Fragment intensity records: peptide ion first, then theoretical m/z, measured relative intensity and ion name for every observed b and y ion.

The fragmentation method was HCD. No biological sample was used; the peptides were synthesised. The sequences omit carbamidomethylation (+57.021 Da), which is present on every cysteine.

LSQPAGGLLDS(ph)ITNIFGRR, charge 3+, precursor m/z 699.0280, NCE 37
175.12, 99 = y1; 201.12, 44 = b2; 488.79, 65 = y8++; 535.31, 23 = y4; 742.88, 23 = y12++; 771.40, 30 = y13++
799.91, 44 = y14++; 863.48, 45 = y7; 883.95, 100 = y16++; 976.57, 31 = y8

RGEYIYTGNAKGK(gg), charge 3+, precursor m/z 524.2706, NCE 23
261.16, 3 = y1; 310.16, 5 = b5++; 316.18, 7 = y5++; 318.18, 4 = y2; 343.17, 1 = b3; 344.69, 11 = y6++
391.70, 17 = b6++; 395.21, 32 = y7++; 442.22, 31 = b7++; 446.27, 11 = y3; 470.73, 1 = b8++; 476.75, 16 = y8++
506.24, 25 = b4; 517.31, 15 = y4; 527.75, 3 = b9++; 563.27, 7 = b10++; 619.32, 100 = b5; 631.35, 33 = y5
655.83, 3 = b12++; 688.37, 61 = y6; 782.38, 63 = b6; 789.42, 44 = y7; 883.43, 10 = b7; 940.45, 7 = b8
952.48, 12 = y8; 1054.50, 2 = b9; 1125.53, 2 = b10

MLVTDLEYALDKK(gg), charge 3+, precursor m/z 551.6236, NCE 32
245.13, 70 = b2; 261.16, 23 = y1; 309.18, 4 = y4++; 344.20, 14 = b3; 344.70, 6 = y5++; 389.25, 40 = y2
426.23, 8 = y6++; 445.25, 5 = b4; 504.28, 68 = y3; 617.36, 93 = y4; 655.34, 8 = y10++; 673.36, 14 = b6
688.40, 100 = y5; 802.40, 25 = b7; 851.46, 80 = y6; 965.46, 5 = b8; 980.50, 33 = y7; 1093.59, 8 = y8
1208.62, 11 = y9; 1309.66, 8 = y10

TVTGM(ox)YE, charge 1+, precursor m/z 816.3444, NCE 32
201.12, 41 = b2; 302.17, 13 = b3; 311.12, 100 = y2; 359.19, 26 = b4; 458.16, 40 = y3; 506.23, 37 = b5
616.23, 35 = y5

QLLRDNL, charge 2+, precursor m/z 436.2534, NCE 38
132.10, 76 = y1; 242.15, 6 = b2; 313.68, 22 = b5++; 370.71, 33 = b6++; 517.27, 55 = y4; 626.36, 6 = b5
630.36, 100 = y5; 740.40, 9 = b6; 743.44, 35 = y6

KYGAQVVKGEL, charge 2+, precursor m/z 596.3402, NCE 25
132.10, 5 = y1; 261.14, 3 = y2; 292.17, 17 = b2; 318.17, 9 = y3; 349.19, 2 = b3; 420.22, 6 = b4
437.76, 1 = b8++; 446.26, 40 = y4; 466.27, 7 = b9++; 530.79, 100 = b10++; 532.29, 8 = y10++; 545.33, 22 = y5
548.28, 7 = b5; 644.40, 11 = y6; 647.35, 23 = b6; 746.42, 45 = b7; 772.46, 7 = y7; 843.49, 4 = y8
874.51, 21 = b8; 900.51, 30 = y9; 931.54, 5 = b9; 1060.58, 2 = b10; 1063.58, 33 = y10